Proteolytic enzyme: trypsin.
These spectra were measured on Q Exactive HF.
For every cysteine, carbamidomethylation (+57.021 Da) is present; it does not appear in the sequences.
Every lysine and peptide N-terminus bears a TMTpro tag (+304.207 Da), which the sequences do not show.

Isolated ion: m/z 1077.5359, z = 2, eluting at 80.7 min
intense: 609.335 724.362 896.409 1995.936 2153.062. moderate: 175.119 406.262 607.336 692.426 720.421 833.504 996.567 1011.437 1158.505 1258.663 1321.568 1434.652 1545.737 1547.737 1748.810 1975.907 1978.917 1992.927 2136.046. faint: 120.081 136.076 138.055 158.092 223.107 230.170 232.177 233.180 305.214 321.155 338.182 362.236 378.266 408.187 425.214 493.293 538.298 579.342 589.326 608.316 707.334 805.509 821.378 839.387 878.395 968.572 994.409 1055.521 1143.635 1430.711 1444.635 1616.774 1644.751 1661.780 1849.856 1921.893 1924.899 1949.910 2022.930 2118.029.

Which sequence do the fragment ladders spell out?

The precursor at m/z 1077.5359 with charge 2+ has a neutral mass of 2153.057 Da.

y ladder from the C-terminus, baseline water + proton = 19.018:
y1 175.119: +156.101 = R
y2 338.182: +163.063 = Y
y3 425.214: +87.032 = S
y4 538.298: +113.084 = L/I
y5 609.335: +71.037 = A
y6 724.362: +115.027 = D
y7 839.387: +115.025 = D
y8 896.409: +57.022 = G
y9 1011.437: +115.028 = D
y10 1158.505: +147.068 = F
y11 1321.568: +163.063 = Y
y12 1434.652: +113.084 = L/I
y13 1547.737: +113.085 = L/I
y14 1661.780: +114.043 = N
y15 1748.810: +87.030 = S
From the last y ion to the whole peptide (MH+): 405.25 = T with the terminal +304.21

b series, N-terminal end first, starting from the mass of a proton (1.007):
b1 406.262: +405.255 = T with the terminal +304.21
b2 493.293: +87.031 = S
b3 607.336: +114.043 = N
b4 720.421: +113.085 = L/I
b5 833.504: +113.083 = L/I
b6 996.567: +163.063 = Y
b7 1143.635: +147.068 = F
b8 1258.663: +115.028 = D
b10 1430.711: +172.048 = a gap (could be D + G, in either order)
b11 1545.737: +115.026 = D
b12 1616.774: +71.037 = A

Record: peptide TSNILYFDGDDAISYR, matched; mass 2153.060 Da, calculated. The mass differences alone cannot distinguish L from I.

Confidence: 99%
Explained peaks: 120.08 (Imm-F), 136.08 (Imm-Y), 158.09 (y1-NH3), 175.12 (y1), 305.21 (tag ion), 321.16 (y2-NH3), 338.18 (y2), 378.27 (a1), 406.26 (b1), 408.19 (y3-NH3), 425.21 (y3), 493.29 (b2), 538.30 (y4), 579.34 (a3), 589.33 (b3-H2O), 607.34 (b3), 609.34 (y5), 692.43 (a4), 707.33 (y6-NH3), 720.42 (b4), 724.36 (y6), 805.51 (a5), 821.38 (y7-H2O), 833.50 (b5), 839.39 (y7), 878.40 (y8-H2O), 896.41 (y8), 968.57 (a6), 994.41 (y9-NH3), 996.57 (b6), 1011.44 (y9), 1143.64 (b7), 1158.51 (y10), 1258.66 (b8), 1321.57 (y11), 1430.71 (b10), 1434.65 (y12), 1545.74 (b11), 1547.74 (y13), 1616.77 (b12), 1644.75 (y14-NH3), 1661.78 (y14), 1748.81 (y15)